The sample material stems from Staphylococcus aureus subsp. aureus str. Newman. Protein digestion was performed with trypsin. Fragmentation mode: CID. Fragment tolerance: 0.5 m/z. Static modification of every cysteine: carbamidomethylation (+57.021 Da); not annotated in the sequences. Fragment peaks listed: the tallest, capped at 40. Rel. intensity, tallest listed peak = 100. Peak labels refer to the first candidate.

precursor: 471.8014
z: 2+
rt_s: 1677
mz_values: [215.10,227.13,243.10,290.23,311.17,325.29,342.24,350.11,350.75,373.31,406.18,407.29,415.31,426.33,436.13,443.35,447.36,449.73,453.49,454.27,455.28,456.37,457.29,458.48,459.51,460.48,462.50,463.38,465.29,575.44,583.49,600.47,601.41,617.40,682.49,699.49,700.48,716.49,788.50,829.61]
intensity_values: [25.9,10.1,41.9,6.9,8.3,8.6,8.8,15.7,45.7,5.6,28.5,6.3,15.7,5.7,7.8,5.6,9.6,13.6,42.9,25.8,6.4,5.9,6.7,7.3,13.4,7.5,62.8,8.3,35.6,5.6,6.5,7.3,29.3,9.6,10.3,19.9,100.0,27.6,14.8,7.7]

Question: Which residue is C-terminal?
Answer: Lysine, written K.

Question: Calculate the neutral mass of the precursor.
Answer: Take the m/z, subtract 1.00728, multiply what remains by 2, and you get 941.588 Da.

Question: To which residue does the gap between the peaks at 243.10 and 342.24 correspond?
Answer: The observed gap, 99.14, agrees with the residue mass of valine (V), 99.07.

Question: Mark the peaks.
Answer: 465.29 [y4]; 601.41 [y5]; 700.48 [y6]; 350.75 [y6++]; 829.61 [y7]; 415.31 [y7++]; 243.10 [b2]; 342.24 [b3]; 575.44 [b5]; 788.50 [b7]; 583.49 [y5-H2O]; 682.49 [y6-H2O]; 215.10 [a2]; 462.50 [parent-H2O++]

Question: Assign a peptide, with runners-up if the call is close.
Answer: LEVK[+8.0142]PNVK[+8.0142]
Assignment confidence: 99%
Competing matches: none close

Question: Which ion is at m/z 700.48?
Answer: The ion y6 gives the peak at m/z 700.48; it corresponds to the last 6 residues (VKPNVK), charge 1+.

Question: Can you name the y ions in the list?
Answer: y4, y5, y6 and y7.

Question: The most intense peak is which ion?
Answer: mz=700.48; ion=y6; description=the last 6 residues (VKPNVK), charge 1+

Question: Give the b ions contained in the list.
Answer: b2, b3, b5 and b7.